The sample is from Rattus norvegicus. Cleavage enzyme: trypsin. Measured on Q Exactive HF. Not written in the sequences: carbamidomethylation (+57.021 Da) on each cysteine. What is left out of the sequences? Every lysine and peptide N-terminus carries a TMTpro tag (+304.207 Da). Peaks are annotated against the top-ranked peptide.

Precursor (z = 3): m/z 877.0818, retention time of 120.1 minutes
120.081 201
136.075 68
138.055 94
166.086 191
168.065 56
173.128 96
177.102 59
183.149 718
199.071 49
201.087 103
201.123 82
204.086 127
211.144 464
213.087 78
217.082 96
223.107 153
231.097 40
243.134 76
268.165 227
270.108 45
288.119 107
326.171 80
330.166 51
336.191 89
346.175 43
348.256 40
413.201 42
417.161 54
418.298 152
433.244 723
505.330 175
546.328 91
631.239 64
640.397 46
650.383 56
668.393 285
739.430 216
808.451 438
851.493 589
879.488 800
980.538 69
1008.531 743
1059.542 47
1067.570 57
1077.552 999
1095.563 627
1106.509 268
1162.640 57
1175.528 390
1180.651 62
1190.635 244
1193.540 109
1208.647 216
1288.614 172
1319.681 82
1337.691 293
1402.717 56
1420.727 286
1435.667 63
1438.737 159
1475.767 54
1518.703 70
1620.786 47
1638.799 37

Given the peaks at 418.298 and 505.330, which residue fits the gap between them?
The residue matching the gap of 87.032 is serine (S), residue mass 87.032.

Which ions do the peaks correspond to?
166.086 -> y1, 223.107 -> y2, 336.191 -> y3, 433.244 -> y4, 546.328 -> y5, 418.298 -> b1, 505.330 -> b2, 668.393 -> b3, 739.430 -> b4, 1106.509 -> b7, 1193.540 -> b8, 1435.667 -> b10, 650.383 -> b3-H2O, 808.451 -> b5-H3PO4, 879.488 -> b6-H3PO4, 1008.531 -> b7-H3PO4, 1095.563 -> b8-H3PO4, 1175.528 -> b8-H2O, 1208.647 -> b9-H3PO4, 1288.614 -> b9-H2O, 1337.691 -> b10-H3PO4, 1438.737 -> b11-H3PO4, 1518.703 -> b11-H2O, 640.397 -> a3, 173.128 -> internal SL-CO, 183.149 -> internal LP-CO, 199.071 -> internal ES-H2O, 201.087 -> internal AE, 201.123 -> internal SL, 211.144 -> internal LP, 213.087 -> internal ET-H2O, 217.082 -> internal ES, 231.097 -> internal ET, 243.134 -> internal LE, 268.165 -> internal PLG, 270.108 -> internal AES-H2O, 288.119 -> internal AES, 330.166 -> internal ESL, 417.161 -> internal SEAE, 120.081 -> immonium F, 136.075 -> immonium Y

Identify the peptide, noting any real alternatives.
LSYAS(ph)AESLETMSEAELPLGF
Confidence: very high
Close rivals: n/a

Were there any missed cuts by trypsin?
Count: 0.

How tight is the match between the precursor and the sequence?
The calculated m/z equals 877.0820; accordingly, the error equals -0.3 ppm.